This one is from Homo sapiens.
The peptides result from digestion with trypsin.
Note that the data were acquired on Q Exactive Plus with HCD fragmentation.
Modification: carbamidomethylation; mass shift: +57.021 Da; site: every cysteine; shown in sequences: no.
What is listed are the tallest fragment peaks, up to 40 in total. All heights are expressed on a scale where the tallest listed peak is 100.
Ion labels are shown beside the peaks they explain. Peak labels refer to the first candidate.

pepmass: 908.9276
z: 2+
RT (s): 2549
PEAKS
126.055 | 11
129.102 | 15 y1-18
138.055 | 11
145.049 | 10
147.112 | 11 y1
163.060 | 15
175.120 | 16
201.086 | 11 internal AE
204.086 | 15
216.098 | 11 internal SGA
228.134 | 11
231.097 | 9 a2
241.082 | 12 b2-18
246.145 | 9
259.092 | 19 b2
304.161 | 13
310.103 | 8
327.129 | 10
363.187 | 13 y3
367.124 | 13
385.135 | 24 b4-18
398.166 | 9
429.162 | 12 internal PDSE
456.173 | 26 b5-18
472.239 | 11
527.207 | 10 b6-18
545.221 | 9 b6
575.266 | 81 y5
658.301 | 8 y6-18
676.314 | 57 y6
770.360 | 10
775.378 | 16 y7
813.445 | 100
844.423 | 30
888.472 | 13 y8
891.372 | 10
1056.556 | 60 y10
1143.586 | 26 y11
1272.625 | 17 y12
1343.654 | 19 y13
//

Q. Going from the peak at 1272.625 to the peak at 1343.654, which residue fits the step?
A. A difference of 71.029 is observed; it matches alanine (A), residue mass 71.037.

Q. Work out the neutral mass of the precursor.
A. It comes to 1815.841 Da, via (m/z − 1.00728) × 2.

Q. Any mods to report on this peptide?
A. No, none.

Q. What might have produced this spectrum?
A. EESGAAESPALVTPDSEK
How sure: very strong

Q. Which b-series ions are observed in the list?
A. b2 and b6.

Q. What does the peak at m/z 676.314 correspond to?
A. Assignment for m/z 676.314: y6, i.e. the last 6 residues (TPDSEK), charge 1+.

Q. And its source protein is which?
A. Protein KTI12 homolog (KTI12, Q96EK9), residues 177 to 194.

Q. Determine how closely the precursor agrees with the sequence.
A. Calc. m/z 908.9260, error +1.8 ppm.